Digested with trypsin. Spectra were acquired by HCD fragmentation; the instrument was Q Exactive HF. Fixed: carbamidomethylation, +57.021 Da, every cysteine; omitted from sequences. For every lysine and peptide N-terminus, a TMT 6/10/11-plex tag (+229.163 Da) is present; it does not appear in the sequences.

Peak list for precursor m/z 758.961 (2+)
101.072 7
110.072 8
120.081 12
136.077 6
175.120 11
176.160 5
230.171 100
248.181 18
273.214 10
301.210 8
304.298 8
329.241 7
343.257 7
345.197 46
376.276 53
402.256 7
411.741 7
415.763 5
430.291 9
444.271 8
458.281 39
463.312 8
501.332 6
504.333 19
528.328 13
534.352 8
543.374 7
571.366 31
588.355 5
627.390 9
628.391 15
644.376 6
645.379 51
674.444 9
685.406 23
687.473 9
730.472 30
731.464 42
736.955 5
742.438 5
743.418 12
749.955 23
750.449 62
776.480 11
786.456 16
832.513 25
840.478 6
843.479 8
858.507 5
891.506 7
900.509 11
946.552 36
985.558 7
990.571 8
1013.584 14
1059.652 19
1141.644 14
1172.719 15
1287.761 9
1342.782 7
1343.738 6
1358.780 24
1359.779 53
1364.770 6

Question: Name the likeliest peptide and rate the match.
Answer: DLLNTGGLQK
Match confidence: very high, 99%

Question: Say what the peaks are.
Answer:
imm(Q): 101.072
cleaved tag: 230.171
b1: 345.197
y1: 376.276
a2: 430.291
b2: 458.281
y2: 504.333
a3: 543.374
b3: 571.366
y4: 674.444
b4: 685.406
y5: 731.464
prec-18^2+: 749.955
prec-17^2+: 750.449
b5: 786.456
y6: 832.513
b6: 843.479
y7: 946.552
b8: 1013.584
b9: 1141.644
y9: 1172.719